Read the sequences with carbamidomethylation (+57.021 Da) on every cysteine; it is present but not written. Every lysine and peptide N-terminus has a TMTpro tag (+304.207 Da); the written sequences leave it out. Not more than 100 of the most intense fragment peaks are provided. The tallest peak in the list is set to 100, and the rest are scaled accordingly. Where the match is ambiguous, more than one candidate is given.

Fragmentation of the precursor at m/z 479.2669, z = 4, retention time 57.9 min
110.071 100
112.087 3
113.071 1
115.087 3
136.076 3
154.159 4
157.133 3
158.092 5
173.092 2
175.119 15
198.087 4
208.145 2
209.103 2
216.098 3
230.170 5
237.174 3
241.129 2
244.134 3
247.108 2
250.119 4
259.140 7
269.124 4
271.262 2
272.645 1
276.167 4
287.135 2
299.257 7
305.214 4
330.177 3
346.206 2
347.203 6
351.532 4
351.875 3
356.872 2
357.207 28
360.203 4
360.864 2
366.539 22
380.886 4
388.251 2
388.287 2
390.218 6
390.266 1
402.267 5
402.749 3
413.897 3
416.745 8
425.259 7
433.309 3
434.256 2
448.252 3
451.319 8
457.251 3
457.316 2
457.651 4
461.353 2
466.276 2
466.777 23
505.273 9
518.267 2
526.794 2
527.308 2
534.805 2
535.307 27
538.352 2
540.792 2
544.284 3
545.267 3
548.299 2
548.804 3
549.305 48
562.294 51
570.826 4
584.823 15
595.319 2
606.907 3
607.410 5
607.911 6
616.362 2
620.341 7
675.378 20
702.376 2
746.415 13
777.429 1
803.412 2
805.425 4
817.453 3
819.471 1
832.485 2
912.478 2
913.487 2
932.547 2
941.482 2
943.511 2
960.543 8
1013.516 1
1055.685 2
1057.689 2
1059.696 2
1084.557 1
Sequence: ERELQHAALGGTATR (0.99)
Modified residues: only the fixed ones
Monoisotopic mass: 1913.0404 Da
Error: -1.0 ppm
Bonds covered: 13 of 14
From protein: Secretory carrier-associated membrane protein 3 (SCAMP3, O14828)
Position in protein: 117-131
Observed mass: 1913.038 Da
Assigned peaks: imm(H) at 110.071, imm(R-NH3) at 112.087, y1-NH3 at 158.092, TA internal at 173.092, y1 at 175.119, GGT-H2O internal at 198.087, HA internal at 209.103, GGT internal at 216.098, y5-H2O++ at 244.134, y2-NH3 at 259.140, y6-H2O++ at 272.645, y2 at 276.167, GGTA internal at 287.135, intact tag at 305.214, y3-NH3 at 330.177, y3 at 347.203, b3++ at 360.203, b6+++ at 366.539, b7+++ at 390.218, b8+++ at 413.897, b4++ at 416.745, b1 at 434.256, y4 at 448.252, y5 at 505.273, b6-NH3++ at 540.792, y6-H2O at 544.284, y6-NH3 at 545.267, b6++ at 549.305, y6 at 562.294, b7++ at 584.823, b8++ at 620.341, y7 at 675.378, b3-NH3 at 702.376, y8 at 746.415, y9 at 817.453, b4 at 832.485, a5 at 932.547, b5-NH3 at 943.511, b5 at 960.543

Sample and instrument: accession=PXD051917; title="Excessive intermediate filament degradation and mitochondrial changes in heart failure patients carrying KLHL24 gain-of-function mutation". The specimen is from Homo sapiens. Proteins were cut into peptides with trypsin. Instrument = Orbitrap Exploris 480; fragmentation = HCD.